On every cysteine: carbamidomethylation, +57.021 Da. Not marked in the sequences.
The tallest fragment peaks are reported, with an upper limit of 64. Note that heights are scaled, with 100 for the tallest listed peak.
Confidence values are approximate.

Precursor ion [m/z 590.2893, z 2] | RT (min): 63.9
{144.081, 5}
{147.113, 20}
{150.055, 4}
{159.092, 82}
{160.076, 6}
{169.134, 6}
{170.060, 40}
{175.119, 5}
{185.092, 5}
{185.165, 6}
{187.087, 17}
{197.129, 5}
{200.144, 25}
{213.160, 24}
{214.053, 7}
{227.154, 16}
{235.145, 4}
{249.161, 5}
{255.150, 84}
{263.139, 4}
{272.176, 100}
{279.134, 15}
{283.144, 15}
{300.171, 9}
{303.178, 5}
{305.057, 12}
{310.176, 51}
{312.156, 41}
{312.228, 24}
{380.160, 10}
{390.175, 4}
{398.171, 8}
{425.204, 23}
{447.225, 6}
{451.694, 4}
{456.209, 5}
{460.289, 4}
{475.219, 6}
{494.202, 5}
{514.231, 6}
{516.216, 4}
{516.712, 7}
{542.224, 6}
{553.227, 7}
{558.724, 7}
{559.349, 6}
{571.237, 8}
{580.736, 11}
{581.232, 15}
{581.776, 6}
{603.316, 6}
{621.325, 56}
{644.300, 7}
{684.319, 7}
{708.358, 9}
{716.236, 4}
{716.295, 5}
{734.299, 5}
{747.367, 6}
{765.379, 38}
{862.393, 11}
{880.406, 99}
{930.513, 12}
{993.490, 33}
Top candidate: WLDGSPVDYK - firm
PTMs: none; Molecular formula: C55H78N12O17; Theoretical neutral mass: 1178.5608 Da; Mass error: +2.8 ppm; Intensity explained: 55%; Cleavages seen: 8 of 9; Species: Mus musculus
Labelled peaks:
- y1, 147.113
- imm(W), 159.092
- internal PV-CO, 169.134
- internal SP, 185.092
- internal PV, 197.129
- a2, 272.176
- b2, 300.171
- y2, 310.176
- internal PVD, 312.156
- y3, 425.204
- internal PVDY, 475.219
- prec-NH3²⁺, 581.776
- y5-H2O, 603.316
- y5, 621.325
- y6, 708.358
- y7-H2O, 747.367
- y7, 765.379
- y8-H2O, 862.393
- y8, 880.406
- y9, 993.490

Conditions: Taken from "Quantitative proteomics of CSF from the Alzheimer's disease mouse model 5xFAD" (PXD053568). Sample species: Mus musculus. Proteins were digested with trypsin. Mass spectrometer Q Exactive HF, fragmentation HCD.